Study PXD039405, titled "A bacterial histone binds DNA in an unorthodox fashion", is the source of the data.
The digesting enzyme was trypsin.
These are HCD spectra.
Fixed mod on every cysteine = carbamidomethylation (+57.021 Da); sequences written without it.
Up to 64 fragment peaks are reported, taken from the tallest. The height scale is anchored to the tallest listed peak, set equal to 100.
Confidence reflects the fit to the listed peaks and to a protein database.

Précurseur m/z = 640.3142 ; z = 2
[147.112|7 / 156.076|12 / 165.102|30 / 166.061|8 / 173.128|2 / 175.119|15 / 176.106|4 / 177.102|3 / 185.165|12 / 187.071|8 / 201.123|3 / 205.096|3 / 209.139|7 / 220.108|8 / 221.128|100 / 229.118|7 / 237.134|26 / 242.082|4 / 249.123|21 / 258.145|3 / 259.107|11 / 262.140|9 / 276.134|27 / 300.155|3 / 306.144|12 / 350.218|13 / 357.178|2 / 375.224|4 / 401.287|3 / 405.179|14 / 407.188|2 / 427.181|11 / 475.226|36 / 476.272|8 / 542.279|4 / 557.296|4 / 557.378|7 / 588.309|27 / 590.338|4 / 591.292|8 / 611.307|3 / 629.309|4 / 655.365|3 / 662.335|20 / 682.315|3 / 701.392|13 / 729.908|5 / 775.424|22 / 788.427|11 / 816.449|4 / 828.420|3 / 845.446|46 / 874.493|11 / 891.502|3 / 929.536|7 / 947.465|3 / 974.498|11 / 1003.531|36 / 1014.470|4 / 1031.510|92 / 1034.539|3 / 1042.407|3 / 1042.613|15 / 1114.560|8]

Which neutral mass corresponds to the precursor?
With 1.00728 as the proton mass, (m/z − 1.00728) × 2 = 1278.614 Da.

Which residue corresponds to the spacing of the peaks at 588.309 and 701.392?
Here the gap is 113.083, a match for leucine or isoleucine (L/I) with its residue mass of 113.084.

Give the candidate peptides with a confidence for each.
#1 TFGEGSLLGQDR, 90%

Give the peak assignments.
173.128  int SL-CO
175.119  y1
177.102  int FG-CO
187.071  int GE
201.123  int SL
205.096  int FG
221.128  a2
249.123  b2
258.145  int GSL
306.144  b3
475.226  y4
588.309  y5
701.392  y6
788.427  y7
828.420  y8-NH3
845.446  y8
1031.510  y10
Further peaks fit a co-eluting peptide: FQEVIADTIDK/2 at m/z 639.83, with y1 147.112, y2 262.140, b2 276.134, y3 375.224, b3 405.179, y4 476.272, y6 662.335, y8 874.493, y9 1003.531